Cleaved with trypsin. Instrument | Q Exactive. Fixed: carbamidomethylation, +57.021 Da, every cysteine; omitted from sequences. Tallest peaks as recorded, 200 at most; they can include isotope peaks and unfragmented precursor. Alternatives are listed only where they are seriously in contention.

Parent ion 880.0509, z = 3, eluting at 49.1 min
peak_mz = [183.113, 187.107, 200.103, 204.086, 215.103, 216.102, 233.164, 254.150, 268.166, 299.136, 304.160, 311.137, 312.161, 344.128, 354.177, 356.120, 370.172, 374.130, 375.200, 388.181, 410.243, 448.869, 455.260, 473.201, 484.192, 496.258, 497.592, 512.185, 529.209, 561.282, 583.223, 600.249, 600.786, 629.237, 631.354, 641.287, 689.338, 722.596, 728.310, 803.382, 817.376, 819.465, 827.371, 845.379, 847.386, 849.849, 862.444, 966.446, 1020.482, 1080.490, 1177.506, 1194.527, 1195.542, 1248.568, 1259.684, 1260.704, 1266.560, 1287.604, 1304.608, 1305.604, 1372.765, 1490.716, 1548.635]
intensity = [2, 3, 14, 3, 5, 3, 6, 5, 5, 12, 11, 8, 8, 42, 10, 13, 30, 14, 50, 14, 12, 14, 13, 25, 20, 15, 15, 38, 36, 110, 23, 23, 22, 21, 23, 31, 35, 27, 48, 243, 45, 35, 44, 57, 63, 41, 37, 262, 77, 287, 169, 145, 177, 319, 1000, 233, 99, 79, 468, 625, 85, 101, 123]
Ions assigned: y2 = 304.160, y3 = 375.200, y4 = 561.282, y5 = 689.338, y6 = 803.382, y7 = 966.446, y8 = 1080.490, y9 = 1194.527, b6 = 473.201, b9 = 845.379, y9-17 = 1177.506, b9-18 = 827.371, internal PMD = 344.128, internal PMDAN = 529.209, internal PMDANA = 600.249
What it could be:
  VGGSGDWSVPMDANANNYNQWAER (confidence 90%)
Chemical formula: C112H160N34O39S
Theoretical neutral mass: 2637.1303 Da